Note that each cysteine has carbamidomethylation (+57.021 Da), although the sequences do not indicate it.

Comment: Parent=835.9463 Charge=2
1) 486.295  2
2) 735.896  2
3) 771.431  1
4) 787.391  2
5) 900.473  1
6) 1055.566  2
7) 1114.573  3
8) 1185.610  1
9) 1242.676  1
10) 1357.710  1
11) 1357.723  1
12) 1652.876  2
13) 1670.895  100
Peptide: SLLDKDVLGDEPELK (confidence 90%)
PTMs: none
Elemental formula: C73H123N17O27
Calculated monoisotopic mass: 1669.8774 Da
Mass error: +0.4 ppm
Explained intensity: 95%
Source protein: Heat shock protein 90 (HSP-90, Q8I8Z4)
Location: 25-39
Precursor neutral mass: 1669.878 Da
Peptide ends: one end was not made by the enzyme
Order not fixed by the main ion series: S1-L2, D6-V7, G9-E11, P12-K15
Peak assignments:
1) 486.295  2 <y4>
2) 735.896  2 <y13^2+>
3) 771.431  1 <b7>
4) 787.391  2 <y7>
5) 900.473  1 <y8>
6) 1055.566  2 <unassigned>
7) 1114.573  3 <y10>
8) 1185.610  1 <b11>
9) 1242.676  1 <y11>
10) 1357.710  1 <y12>
11) 1357.723  1 <unassigned>
12) 1652.876  2 <unassigned>
13) 1670.895  100 <precursor>

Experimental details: The sample derives from Diplonema papillatum. Conditions of this sample: strain: ATCC 50162; material: cells; medium: ocean salt medium with 1% horse serum and 0.04% yeast extract; time: late exponential phase. Proteolysis: trypsin. The mass spectrometer was LTQ Orbitrap Elite. These are deconvoluted peaks, so an ion of higher charge, the precursor included, can appear at its 1+ m/z.